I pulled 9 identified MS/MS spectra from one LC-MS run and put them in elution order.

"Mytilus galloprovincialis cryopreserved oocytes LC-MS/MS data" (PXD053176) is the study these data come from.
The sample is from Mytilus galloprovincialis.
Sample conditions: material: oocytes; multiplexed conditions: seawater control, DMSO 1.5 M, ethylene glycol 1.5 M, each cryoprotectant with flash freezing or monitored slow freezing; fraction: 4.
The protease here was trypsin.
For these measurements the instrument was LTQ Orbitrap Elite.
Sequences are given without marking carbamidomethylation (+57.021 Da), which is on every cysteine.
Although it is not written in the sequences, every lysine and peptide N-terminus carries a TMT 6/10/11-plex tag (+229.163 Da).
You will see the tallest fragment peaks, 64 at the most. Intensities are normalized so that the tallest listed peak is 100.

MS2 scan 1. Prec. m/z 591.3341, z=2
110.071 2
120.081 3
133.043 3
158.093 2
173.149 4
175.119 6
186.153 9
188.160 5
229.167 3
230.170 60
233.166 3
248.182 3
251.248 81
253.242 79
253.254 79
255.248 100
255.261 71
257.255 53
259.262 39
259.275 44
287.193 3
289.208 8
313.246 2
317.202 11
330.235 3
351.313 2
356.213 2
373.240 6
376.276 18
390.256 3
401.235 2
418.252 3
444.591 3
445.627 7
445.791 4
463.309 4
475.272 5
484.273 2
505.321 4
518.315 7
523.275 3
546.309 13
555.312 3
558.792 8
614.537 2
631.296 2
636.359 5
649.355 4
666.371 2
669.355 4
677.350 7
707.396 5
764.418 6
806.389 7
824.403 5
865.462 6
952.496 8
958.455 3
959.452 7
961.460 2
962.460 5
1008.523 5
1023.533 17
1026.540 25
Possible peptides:
  STGAMEK - 0.90
Modified residues: only the fixed ones; Calculated monoisotopic mass: 1180.6528 Da; Backbone bonds with an ion: 6 of 6; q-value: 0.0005
Fragment matches: 230.170: cleaved tag; 289.208: a1; 317.202: b1; 376.276: y1; 390.256: a2; 418.252: b2; 475.272: b3; 505.321: y2; 518.315: a4; 546.309: b4; 636.359: y3; 649.355: a5; 677.350: b5; 707.396: y4; 764.418: y5; 806.389: b6; 865.462: y6

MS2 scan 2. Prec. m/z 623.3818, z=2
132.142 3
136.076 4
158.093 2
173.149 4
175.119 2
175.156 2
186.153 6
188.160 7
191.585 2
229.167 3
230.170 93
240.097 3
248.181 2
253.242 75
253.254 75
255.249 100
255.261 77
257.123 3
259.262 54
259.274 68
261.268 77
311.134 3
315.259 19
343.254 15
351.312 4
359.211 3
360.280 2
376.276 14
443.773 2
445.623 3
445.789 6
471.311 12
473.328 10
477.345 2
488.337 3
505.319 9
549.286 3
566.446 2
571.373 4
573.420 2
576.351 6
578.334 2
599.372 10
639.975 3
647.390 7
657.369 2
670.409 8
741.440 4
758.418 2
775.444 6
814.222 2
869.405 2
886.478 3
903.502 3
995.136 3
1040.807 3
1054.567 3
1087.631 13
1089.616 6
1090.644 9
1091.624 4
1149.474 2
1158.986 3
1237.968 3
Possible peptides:
  IQQAAEK - 0.90
Modified residues: only the fixed ones; Calculated monoisotopic mass: 1244.7494 Da; Backbone bonds with an ion: 6 of 6; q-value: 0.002
Fragment matches: 230.170: cleaved tag; 315.259: a1; 343.254: b1; 376.276: y1; 471.311: b2; 505.319: y2; 571.373: a3; 576.351: y3; 599.372: b3; 647.390: y4; 670.409: b4; 741.440: b5; 758.418: y5-NH3; 775.444: y5; 886.478: y6-NH3; 903.502: y6

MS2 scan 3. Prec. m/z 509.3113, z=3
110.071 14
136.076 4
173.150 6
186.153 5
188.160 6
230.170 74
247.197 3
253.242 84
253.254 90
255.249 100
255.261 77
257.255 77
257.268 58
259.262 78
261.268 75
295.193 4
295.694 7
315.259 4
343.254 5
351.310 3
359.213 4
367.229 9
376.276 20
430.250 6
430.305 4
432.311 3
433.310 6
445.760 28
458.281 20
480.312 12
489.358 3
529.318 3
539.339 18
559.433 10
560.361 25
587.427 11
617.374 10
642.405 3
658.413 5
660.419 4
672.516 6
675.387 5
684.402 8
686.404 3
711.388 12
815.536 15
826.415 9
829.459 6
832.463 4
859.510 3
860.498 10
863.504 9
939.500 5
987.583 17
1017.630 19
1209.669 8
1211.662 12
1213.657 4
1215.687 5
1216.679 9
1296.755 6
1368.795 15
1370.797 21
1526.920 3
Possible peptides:
  KIDGDYK - 0.90
Modified residues: only the fixed ones; Calculated monoisotopic mass: 1524.9120 Da; Backbone bonds with an ion: 5 of 6; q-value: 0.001
Fragment matches: 136.076: imm(Y); 230.170: cleaved tag; 376.276: y1; 539.339: y2; 559.433: a1; 587.427: b1; 672.516: a2; 711.388: y4; 815.536: b3; 826.415: y5; 939.500: y6; 987.583: b5

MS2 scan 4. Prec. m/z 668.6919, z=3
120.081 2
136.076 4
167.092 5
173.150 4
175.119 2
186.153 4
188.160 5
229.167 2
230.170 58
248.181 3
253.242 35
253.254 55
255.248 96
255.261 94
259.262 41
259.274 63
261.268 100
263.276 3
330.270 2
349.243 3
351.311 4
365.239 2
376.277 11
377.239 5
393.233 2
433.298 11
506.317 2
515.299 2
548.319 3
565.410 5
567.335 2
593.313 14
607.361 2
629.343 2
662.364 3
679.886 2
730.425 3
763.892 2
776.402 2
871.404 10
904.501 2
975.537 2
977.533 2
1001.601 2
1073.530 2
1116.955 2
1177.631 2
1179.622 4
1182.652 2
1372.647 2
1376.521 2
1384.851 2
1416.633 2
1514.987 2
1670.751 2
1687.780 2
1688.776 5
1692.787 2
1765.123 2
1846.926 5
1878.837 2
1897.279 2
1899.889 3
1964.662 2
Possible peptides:
  FTDYDKNNDGK - 0.90
Modified residues: only the fixed ones; Calculated monoisotopic mass: 2003.0569 Da; Backbone bonds with an ion: 9 of 10; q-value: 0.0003
Fragment matches: 120.081: imm(F); 136.076: imm(Y); 230.170: cleaved tag; 349.243: a1; 376.277: y1; 377.239: b1; 433.298: y2; 548.319: y3; 567.335: y6++; 593.313: b3; 662.364: y4; 763.892: y9++; 776.402: y5; 871.404: b5

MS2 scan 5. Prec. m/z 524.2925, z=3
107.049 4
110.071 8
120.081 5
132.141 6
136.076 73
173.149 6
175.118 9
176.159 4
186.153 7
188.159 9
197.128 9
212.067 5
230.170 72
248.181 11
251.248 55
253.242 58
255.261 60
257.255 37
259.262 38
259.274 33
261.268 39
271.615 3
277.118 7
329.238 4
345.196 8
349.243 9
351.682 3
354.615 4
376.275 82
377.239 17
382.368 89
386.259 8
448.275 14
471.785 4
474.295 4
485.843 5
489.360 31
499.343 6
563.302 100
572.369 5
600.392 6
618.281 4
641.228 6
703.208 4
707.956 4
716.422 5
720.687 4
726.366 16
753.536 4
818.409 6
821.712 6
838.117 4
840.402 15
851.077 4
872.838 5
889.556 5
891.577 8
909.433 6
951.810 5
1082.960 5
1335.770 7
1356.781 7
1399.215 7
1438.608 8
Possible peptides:
  FADYNNQIK - 0.99
Modified residues: only the fixed ones; Calculated monoisotopic mass: 1569.8557 Da; Backbone bonds with an ion: 7 of 8; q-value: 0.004
Fragment matches: 120.081: imm(F); 136.076: imm(Y); 230.170: cleaved tag; 349.243: a1; 376.275: y1; 377.239: b1; 448.275: b2; 489.360: y2; 563.302: b3; 600.392: y3-NH3; 726.366: b4; 840.402: b5

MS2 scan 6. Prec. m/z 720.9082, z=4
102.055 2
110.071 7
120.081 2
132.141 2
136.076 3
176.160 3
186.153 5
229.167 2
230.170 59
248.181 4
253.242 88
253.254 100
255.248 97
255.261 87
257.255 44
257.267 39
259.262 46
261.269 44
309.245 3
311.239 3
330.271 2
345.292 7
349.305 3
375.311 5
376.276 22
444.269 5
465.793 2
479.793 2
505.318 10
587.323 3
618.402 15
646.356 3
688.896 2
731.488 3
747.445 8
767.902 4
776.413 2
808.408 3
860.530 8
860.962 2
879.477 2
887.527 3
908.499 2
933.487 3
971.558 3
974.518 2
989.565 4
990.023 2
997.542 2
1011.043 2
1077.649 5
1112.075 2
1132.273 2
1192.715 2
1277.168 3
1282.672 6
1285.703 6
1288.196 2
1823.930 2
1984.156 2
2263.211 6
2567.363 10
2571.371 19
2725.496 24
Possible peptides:
  GGGKEAFGENEKELELEK - 0.90
Modified residues: only the fixed ones; Calculated monoisotopic mass: 2879.6052 Da; Backbone bonds with an ion: 10 of 17; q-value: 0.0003
Fragment matches: 102.055: imm(E); 120.081: imm(F); 230.170: cleaved tag; 376.276: y1; 444.269: b5++; 479.793: b6++; 505.318: y2; 618.402: y3; 646.356: b9++; 747.445: y4; 767.902: b11++; 860.530: y5; 879.477: y11-H2O++; 887.527: b5; 971.558: y6-H2O; 989.565: y6; 997.542: y13++; 1011.043: b13++; 2263.211: b15

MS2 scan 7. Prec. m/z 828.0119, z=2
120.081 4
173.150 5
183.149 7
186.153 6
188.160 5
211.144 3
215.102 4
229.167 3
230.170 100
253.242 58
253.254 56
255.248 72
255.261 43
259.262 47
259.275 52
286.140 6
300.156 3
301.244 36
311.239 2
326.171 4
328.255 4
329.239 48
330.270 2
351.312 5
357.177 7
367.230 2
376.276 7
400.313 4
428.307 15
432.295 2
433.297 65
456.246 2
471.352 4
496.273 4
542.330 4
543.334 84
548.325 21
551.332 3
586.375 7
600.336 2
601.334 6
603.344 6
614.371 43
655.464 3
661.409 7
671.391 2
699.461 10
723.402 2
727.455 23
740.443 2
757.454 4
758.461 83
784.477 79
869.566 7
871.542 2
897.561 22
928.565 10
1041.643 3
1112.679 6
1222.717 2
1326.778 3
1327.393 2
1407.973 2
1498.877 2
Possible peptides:
  VVDALGIPIDGK - 0.99
Modified residues: only the fixed ones; Calculated monoisotopic mass: 1654.0071 Da; Backbone bonds with an ion: 11 of 11; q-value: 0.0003
Fragment matches: 183.149: int IP-CO; 211.144: int IP; 215.102: int VD; 230.170: cleaved tag; 286.140: int VDA; 300.156: int DAL; 301.244: a1; 326.171: int PID; 329.239: b1; 357.177: int DALG; 376.276: y1; 400.313: a2; 428.307: b2; 433.297: y2; 543.334: b3; 548.325: y3; 586.375: a4; 614.371: b4; 661.409: y4; 699.461: a5; 727.455: b5; 740.443: y5-H2O; 758.461: y5; 784.477: b6; 869.566: a7; 871.542: y6; 897.561: b7; 928.565: y7; 1041.643: y8; 1112.679: y9; 1222.717: b10; 1326.778: y11

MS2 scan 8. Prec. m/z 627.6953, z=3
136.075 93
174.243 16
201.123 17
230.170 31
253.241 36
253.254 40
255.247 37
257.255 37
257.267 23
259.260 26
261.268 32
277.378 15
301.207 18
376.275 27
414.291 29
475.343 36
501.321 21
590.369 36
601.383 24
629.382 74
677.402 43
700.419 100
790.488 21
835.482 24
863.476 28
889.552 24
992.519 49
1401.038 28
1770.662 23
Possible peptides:
  AISQAYEVLSDVK - 0.99
Modified residues: only the fixed ones; Calculated monoisotopic mass: 1880.0661 Da; Backbone bonds with an ion: 12 of 12; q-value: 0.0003
Fragment matches: 136.075: imm(Y); 201.123: int IS; 230.170: cleaved tag; 301.207: b1; 376.275: y1; 414.291: b2; 475.343: y2; 501.321: b3; 590.369: y3; 601.383: a4; 629.382: b4; 677.402: y4; 700.419: b5; 790.488: y5; 835.482: a6; 863.476: b6; 889.552: y6; 992.519: b7

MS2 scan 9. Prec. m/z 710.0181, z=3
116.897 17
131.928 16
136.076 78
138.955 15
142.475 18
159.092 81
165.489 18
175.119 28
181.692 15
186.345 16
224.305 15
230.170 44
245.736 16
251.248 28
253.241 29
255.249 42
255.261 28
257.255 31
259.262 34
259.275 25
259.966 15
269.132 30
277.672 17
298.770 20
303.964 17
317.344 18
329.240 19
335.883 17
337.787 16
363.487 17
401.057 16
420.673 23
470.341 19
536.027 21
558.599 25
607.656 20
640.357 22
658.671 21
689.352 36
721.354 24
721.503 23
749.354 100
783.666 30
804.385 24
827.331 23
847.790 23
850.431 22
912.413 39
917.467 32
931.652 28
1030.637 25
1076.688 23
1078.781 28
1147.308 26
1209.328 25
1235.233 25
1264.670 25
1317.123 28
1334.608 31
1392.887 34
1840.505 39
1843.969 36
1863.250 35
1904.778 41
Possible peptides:
  VMCEYLWIDGTGEGIR - 0.90
Modified residues: only the fixed ones; Calculated monoisotopic mass: 2127.0332 Da; Backbone bonds with an ion: 7 of 15; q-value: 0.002
Fragment matches: 136.076: imm(Y); 159.092: imm(W); 175.119: y1; 230.170: cleaved tag; 329.240: b1; 689.352: y7; 721.354: a4; 749.354: b4; 804.385: y8; 912.413: b5; 917.467: y9